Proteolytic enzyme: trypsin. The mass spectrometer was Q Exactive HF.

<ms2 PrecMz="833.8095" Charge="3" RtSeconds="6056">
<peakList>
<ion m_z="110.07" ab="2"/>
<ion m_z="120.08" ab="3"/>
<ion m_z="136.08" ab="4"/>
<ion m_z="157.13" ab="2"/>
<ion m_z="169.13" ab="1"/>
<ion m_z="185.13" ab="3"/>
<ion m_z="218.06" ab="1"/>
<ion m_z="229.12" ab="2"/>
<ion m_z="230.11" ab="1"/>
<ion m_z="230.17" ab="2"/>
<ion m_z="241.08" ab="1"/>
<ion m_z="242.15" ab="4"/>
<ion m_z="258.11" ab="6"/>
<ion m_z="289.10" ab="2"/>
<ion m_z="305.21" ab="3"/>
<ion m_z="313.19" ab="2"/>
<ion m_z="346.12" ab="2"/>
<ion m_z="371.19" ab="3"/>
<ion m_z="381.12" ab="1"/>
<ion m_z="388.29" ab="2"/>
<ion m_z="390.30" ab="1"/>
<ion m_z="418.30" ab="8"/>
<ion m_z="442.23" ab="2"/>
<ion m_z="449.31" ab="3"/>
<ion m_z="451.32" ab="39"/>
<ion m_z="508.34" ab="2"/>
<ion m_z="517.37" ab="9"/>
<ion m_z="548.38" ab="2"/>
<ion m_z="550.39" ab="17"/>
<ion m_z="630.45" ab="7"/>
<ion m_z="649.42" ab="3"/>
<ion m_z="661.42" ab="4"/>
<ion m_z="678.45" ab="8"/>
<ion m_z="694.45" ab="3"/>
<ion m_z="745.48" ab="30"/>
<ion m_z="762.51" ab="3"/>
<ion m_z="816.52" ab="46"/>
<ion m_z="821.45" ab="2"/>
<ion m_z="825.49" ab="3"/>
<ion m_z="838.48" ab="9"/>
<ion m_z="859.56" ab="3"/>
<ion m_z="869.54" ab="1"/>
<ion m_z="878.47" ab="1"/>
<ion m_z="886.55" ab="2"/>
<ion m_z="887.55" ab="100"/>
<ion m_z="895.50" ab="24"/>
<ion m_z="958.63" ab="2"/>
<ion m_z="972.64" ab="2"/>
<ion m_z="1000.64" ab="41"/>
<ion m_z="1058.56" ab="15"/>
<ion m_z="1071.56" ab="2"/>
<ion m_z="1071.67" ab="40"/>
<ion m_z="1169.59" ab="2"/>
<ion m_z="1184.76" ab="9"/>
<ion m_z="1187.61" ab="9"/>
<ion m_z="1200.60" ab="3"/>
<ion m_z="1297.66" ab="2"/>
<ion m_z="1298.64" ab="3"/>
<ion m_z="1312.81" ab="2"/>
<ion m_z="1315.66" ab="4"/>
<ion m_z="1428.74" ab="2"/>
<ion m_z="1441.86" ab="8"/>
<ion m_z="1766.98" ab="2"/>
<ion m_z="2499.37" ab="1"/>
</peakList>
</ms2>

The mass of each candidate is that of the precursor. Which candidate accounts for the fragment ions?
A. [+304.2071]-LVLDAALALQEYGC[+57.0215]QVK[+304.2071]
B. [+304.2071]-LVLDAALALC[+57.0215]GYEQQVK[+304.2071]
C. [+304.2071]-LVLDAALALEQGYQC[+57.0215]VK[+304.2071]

Option A, [+304.2071]-LVLDAALALQEYGC[+57.0215]QVK[+304.2071].

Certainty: 99%
Matched peaks:
451.32  y1 +K[+304.2071]
550.39  y2 +V
678.45  y3 +Q
838.48  y4 +C[+57.0215]
895.50  y5 +G
1058.56  y6 +Y
1187.61  y7 +E
1315.66  y8 +Q
1428.74  y9 +L
418.30  b1 +[+304.2071]-L
517.37  b2 +V
630.45  b3 +L
745.48  b4 +D
816.52  b5 +A
887.55  b6 +A
1000.64  b7 +L
1071.67  b8 +A
1184.76  b9 +L
1312.81  b10 +Q
1441.86  b11 +E
661.42  y3-NH3
821.45  y4-NH3
878.47  y5-NH3
1169.59  y7-H2O
1297.66  y8-H2O
1298.64  y8-NH3
869.54  b6-H2O
390.30  a1
859.56  a6
972.64  a7
157.13  internal AL-CO
185.13  internal AL
218.06  internal GC[+57.0215]
229.12  internal LD
230.11  internal QE-CO
242.15  internal LQ
258.11  internal QE
289.10  internal C[+57.0215]Q
313.19  internal ALQ
346.12  internal GC[+57.0215]Q
371.19  internal LQE
381.12  internal YGC[+57.0215]
442.23  internal ALQE
136.08  immonium Y
305.21  intact tag